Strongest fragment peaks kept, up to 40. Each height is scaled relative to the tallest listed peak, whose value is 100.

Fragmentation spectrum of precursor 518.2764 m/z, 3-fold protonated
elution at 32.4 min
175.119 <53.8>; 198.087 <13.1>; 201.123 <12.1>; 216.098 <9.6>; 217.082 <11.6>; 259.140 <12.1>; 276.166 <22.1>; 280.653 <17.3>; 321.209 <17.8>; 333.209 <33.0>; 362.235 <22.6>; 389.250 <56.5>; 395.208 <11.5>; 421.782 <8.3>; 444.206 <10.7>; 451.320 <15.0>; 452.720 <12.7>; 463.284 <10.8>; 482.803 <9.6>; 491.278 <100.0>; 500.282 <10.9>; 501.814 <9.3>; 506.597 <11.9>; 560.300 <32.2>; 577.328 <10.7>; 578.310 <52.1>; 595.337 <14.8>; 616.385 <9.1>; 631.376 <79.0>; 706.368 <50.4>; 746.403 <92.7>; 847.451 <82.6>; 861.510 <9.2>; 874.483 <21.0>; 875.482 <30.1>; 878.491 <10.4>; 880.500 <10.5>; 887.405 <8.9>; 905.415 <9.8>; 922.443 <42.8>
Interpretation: [TMTpro]-GESQTDIEITR (confidence 99%)
PTMs: a TMTpro tag on the N-terminus
Chemical formula: C58[13C]7H110N16[15N]2O25
Intensity explained: 72%
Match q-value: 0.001
From protein: T-complex protein 1 subunit gamma (Cct3, P80318)
Location: 250-260
Protein's organism: Mus musculus
Measured neutral mass: 1551.807 Da
Ion assignments: y1 = 175.119 | y2 = 276.166 | y3 = 389.250 | y5 = 631.376 | y6 = 746.403 | y7 = 847.451 | b1 = 362.235 | b2 = 491.278 | b3 = 578.310 | b4 = 706.368 | b6 = 922.443 | y2-NH3 = 259.140 | y4-H2O = 500.282 | b3-H2O = 560.300 | b6-NH3 = 905.415 | a2 = 463.284 | int(SQ-H2O) = 198.087 | int(SQ) = 216.098 | int(ES) = 217.082

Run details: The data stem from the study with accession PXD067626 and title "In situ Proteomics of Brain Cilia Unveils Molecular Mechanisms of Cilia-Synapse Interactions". Species sampled: Mus musculus. Recorded for this sample: extract: streptavidin-enriched biotinylated proteins; fraction: fraction 1. Proteins were proteolysed with trypsin. Fragmented by HCD.